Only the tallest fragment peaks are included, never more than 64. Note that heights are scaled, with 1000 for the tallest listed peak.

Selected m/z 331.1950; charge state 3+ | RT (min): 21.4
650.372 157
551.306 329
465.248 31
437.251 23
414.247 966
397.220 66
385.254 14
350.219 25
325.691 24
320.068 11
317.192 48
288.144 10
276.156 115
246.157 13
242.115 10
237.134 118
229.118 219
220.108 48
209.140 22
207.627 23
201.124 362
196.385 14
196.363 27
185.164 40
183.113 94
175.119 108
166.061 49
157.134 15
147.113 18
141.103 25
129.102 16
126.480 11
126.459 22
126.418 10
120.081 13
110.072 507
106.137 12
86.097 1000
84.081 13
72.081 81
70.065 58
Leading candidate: LDIVHPAAR
Conf.: near certain
Modified residues: none
Elemental formula: C44H74N14O12
Calculated monoisotopic mass: 990.5611 Da
Matched intensity: 90%
Cleavages seen: 7 of 8
Protein: T-complex protein 1 subunit eta (SMACR_06061, A0A8S8ZLD2)
Residues: 73-81
Protein's organism: Sordaria macrospora
Measured neutral mass: 990.563 Da
Order not fixed by the main ion series: L1-D2
Fragment annotation:
* 70.065 = Imm-P
* 72.081 = Imm-V
* 86.097 = Imm-L/I
* 110.072 = Imm-H
* 175.119 = y1
* 201.124 = a2
* 207.627 = y4²⁺
* 209.140 = int VH-CO
* 229.118 = b2
* 237.134 = int VH
* 246.157 = y2
* 276.156 = y5²⁺
* 317.192 = y3
* 325.691 = y6²⁺
* 350.219 = int IVH
* 397.220 = y4-NH3
* 414.247 = y4
* 465.248 = int DIVH
* 551.306 = y5
* 650.372 = y6

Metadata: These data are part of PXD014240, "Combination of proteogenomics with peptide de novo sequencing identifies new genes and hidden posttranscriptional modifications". Sample from Sordaria macrospora. Sample details: strain: R19027 (wild type); genotype: wild type; genome: PRJNA391581; material: mycelium; time: 7 days; medium: BMM liquid medium; method: trypsin digestion, pH 8. For digestion, trypsin was used.